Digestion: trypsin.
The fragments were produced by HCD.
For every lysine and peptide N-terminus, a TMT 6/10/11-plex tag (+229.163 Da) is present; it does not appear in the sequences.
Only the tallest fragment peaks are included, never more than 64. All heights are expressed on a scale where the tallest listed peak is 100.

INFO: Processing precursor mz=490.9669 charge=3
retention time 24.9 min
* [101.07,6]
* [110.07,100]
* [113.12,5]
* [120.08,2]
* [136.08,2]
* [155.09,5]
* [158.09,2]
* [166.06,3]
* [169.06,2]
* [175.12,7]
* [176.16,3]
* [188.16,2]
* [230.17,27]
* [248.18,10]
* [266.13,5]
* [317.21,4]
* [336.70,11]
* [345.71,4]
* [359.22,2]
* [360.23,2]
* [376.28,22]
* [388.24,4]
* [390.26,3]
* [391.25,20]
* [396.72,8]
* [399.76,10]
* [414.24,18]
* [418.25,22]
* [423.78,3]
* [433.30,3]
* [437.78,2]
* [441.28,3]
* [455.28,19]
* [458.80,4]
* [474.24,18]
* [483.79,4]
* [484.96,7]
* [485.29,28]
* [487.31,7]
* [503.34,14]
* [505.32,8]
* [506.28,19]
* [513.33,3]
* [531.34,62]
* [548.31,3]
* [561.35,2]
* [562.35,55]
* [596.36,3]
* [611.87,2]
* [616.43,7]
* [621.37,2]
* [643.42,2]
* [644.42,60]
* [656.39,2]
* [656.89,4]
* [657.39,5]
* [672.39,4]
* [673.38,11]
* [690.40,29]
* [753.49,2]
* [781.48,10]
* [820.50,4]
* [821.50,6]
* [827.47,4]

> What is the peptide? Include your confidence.
STLIHQGEK [near certain]

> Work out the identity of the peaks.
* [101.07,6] [imm. Q]
* [110.07,100] [imm. H]
* [113.12,5] [none]
* [120.08,2] [none]
* [136.08,2] [none]
* [155.09,5] [none]
* [158.09,2] [none]
* [166.06,3] [none]
* [169.06,2] [none]
* [175.12,7] [none]
* [176.16,3] [none]
* [188.16,2] [none]
* [230.17,27] [whole tag]
* [248.18,10] [none]
* [266.13,5] [int. HQ]
* [317.21,4] [b1]
* [336.70,11] [y4-H2O^2]
* [345.71,4] [y4^2]
* [359.22,2] [none]
* [360.23,2] [none]
* [376.28,22] [y1]
* [388.24,4] [none]
* [390.26,3] [a2]
* [391.25,20] [b5^2]
* [396.72,8] [none]
* [399.76,10] [none]
* [414.24,18] [y5^2]
* [418.25,22] [b2]
* [423.78,3] [none]
* [433.30,3] [none]
* [437.78,2] [none]
* [441.28,3] [none]
* [455.28,19] [b6^2]
* [458.80,4] [none]
* [474.24,18] [none]
* [483.79,4] [b7^2]
* [484.96,7] [p-H2O^3]
* [485.29,28] [p-NH3^3]
* [487.31,7] [y2-H2O]
* [503.34,14] [a3]
* [505.32,8] [y2]
* [506.28,19] [none]
* [513.33,3] [b3-H2O]
* [531.34,62] [b3]
* [548.31,3] [b8^2]
* [561.35,2] [none]
* [562.35,55] [y3]
* [596.36,3] [none]
* [611.87,2] [none]
* [616.43,7] [a4]
* [621.37,2] [none]
* [643.42,2] [none]
* [644.42,60] [b4]
* [656.39,2] [none]
* [656.89,4] [none]
* [657.39,5] [none]
* [672.39,4] [y4-H2O]
* [673.38,11] [y4-NH3]
* [690.40,29] [y4]
* [753.49,2] [a5]
* [781.48,10] [b5]
* [820.50,4] [none]
* [821.50,6] [none]
* [827.47,4] [y5]